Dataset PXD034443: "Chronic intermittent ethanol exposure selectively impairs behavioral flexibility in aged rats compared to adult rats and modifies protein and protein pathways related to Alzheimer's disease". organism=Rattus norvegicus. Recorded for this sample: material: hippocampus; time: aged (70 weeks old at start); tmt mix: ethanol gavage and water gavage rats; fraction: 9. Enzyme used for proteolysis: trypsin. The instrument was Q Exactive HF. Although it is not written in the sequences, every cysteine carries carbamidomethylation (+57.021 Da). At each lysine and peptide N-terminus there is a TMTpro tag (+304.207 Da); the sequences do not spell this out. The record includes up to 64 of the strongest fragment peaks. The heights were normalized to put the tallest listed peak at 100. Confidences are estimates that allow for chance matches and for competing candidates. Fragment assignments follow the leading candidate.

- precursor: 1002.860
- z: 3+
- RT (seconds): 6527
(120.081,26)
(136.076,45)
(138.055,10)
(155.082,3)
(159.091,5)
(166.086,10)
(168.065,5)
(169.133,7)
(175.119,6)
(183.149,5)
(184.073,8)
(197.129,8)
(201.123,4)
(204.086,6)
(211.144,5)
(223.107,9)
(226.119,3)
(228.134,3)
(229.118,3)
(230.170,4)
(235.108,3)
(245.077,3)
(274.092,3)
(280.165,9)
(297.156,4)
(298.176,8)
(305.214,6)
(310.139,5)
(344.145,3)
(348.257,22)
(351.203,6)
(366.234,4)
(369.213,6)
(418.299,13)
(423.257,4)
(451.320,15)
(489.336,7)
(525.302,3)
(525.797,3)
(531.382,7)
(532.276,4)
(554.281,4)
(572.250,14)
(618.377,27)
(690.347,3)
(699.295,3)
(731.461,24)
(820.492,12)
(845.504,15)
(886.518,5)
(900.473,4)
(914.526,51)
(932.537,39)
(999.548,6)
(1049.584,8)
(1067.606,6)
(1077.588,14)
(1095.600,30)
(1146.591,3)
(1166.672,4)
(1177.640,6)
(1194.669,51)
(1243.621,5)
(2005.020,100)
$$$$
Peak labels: 120.081 -> imm F; 136.076 -> imm Y; 155.082 -> internal-GP; 166.086 -> y(1); 169.133 -> internal-VP-CO; 183.149 -> internal-PL-CO; 197.129 -> internal-VP; 201.123 -> internal-VT; 211.144 -> internal-PL; 223.107 -> y(2); 228.134 -> internal-LN; 229.118 -> internal-VE; 235.108 -> internal-AY; 245.077 -> internal-ED; 280.165 -> internal-PVT-H2O; 298.176 -> internal-PVT; 305.214 -> cleaved tag; 310.139 -> y(3); 344.145 -> internal-VED; 369.213 -> internal-PVTA; 418.299 -> b(1); 489.336 -> b(2); 532.276 -> internal-PVTAY; 554.281 -> internal-PLVED; 618.377 -> b(3); 731.461 -> b(4); 845.504 -> b(5); 914.526 -> b(6)-H2O; 932.537 -> b(6); 1067.606 -> a(7); 1077.588 -> b(7)-H2O; 1095.600 -> b(7); 1166.672 -> a(8); 1177.640 -> b(8)-NH3; 1194.669 -> b(8)
Best candidate: LAELNSYVPVTAYTGPLVEDFLSGF 90%
Intensity explained: 62%
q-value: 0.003
Protein match: Ubiquitin-like modifier-activating enzyme 1 (Uba1, Q5U300)
Position in protein: 135-159
Specificity: one end was not made by the enzyme